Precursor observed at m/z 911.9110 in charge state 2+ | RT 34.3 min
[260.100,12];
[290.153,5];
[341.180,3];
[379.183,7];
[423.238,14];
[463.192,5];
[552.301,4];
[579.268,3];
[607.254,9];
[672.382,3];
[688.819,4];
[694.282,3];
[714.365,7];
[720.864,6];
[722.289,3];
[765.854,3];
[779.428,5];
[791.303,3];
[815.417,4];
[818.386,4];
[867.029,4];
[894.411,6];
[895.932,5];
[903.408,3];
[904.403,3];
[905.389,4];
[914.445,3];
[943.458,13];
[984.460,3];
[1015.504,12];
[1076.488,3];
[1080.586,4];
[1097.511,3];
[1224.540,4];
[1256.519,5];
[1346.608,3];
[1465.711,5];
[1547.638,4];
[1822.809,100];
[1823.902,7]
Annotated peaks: y3 +FTR at 423.24; y5 +YQ at 714.37; y6 +T at 815.42; y7 +Q at 943.46; b6 at 607.25; b7 +D at 722.29; b14 at 1547.64; b8-18 at 791.30; a6 at 579.27; prec-17^2 at 903.41; prec at 1822.81
Ranked matches:
1) MGAFAEDSAQTYQFTR (fairly high)
Modifications: none; Explained intensity: 54%; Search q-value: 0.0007; Taxon: Caulobacter vibrioides; Measured neutral mass: 1821.807 Da; Order not fixed by the main ion series: M1-E6, S8-A9, Y12-Q13, T15-R16

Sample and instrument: Species of origin: Caulobacter vibrioides NA1000. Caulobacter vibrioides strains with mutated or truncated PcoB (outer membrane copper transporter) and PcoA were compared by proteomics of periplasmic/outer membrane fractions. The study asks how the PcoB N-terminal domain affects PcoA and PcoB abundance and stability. Conditions of this sample: strain: NA1000; medium: PYE. The digest was prepared with trypsin. MS instrument: timsTOF Pro.